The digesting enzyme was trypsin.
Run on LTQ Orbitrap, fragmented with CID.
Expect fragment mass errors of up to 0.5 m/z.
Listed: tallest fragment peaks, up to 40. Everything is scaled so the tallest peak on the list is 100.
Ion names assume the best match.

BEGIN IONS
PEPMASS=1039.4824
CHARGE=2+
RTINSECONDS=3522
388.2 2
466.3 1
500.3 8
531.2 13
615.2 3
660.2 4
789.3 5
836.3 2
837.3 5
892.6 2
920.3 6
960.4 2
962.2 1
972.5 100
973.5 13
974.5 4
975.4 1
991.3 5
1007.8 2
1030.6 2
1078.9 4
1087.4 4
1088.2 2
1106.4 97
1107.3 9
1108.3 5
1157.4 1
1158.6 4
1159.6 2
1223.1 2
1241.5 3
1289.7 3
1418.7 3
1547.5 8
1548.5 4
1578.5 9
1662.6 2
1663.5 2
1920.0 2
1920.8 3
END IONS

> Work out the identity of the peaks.
y4 500.3; y5 615.2; y8 972.5; y9 1087.4; y10 1158.6; y11 1289.7; y12 1418.7; y13 1547.5; b3 531.2; b4 660.2; b5 789.3; b6 920.3; b7 991.3; b8 1106.4; b12 1578.5; a2 388.2; b8 isotope 1107.3; y10 isotope 1159.6; y13 isotope 1548.5

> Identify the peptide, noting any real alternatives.
[TMT6plex]-GEDEEMADPMEDVIIR
Certainty: 99%

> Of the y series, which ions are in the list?
y4, y5, y8, y9, y10, y11, y12 and y13.